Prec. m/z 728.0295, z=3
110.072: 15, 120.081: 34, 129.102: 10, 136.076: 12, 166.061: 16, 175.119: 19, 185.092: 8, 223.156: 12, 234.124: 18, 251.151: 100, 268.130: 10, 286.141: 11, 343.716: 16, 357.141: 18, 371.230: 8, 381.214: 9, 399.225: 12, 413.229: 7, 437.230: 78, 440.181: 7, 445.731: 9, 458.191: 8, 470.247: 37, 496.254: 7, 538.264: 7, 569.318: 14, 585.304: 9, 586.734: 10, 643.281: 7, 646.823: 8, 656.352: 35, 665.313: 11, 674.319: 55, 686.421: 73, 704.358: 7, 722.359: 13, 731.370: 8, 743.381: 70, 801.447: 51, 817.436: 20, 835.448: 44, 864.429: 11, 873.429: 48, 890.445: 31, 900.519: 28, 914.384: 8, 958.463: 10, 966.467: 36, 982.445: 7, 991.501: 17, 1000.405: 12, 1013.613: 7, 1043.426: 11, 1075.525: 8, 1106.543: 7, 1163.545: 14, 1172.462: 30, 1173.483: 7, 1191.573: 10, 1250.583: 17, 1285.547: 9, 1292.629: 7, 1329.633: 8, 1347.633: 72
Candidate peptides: {"LHWPTSLPSGDTFSSVGTHR": "high"}
Molecular formula: C97H144N28O30
Theoretical neutral mass: 2181.0603 Da
Precursor error: +2.9 ppm
Explained intensity: 70%
Bond coverage: 14 of 19
Protein's organism: Mus musculus
Stretches of unproven order: L1-H2, P4-S6, G10-D11, T18-H19
Peak assignments:
mz,ion
110.072,H immonium
120.081,F immonium
175.119,y1
185.092,PS internal
223.156,a2
251.151,b2
268.130,PTS-18 internal
286.141,PTS internal
357.141,PSGD internal
399.225,PTSL internal
413.229,y3
437.230,b3
445.731,y8^2+
458.191,PSGDT internal
470.247,y4
496.254,y9^2+
569.318,y5
646.823,b12^2+
656.352,y6
665.313,y13-18^2+
674.319,y13^2+
704.358,b6-18
722.359,b6
743.381,y7
817.436,b7-18
835.448,b7
864.429,y17-18^2+
873.429,y17^2+
890.445,y8
966.467,y18^2+
991.501,y9
1163.545,y11
1191.573,b11
1250.583,y12
1292.629,b12
1329.633,y13-18
1347.633,y13

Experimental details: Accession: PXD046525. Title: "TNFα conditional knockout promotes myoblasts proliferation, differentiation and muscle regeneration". Species sampled: Mus musculus. Experimental condition: material: primary myoblasts; genotype: floxed control (Tnf flox); time: 2 days differentiation; extract: cytoplasmic protein fraction. Enzymatic digestion was performed using trypsin. The mass spectrometer used was Orbitrap Exploris 480, with HCD as the fragmentation method.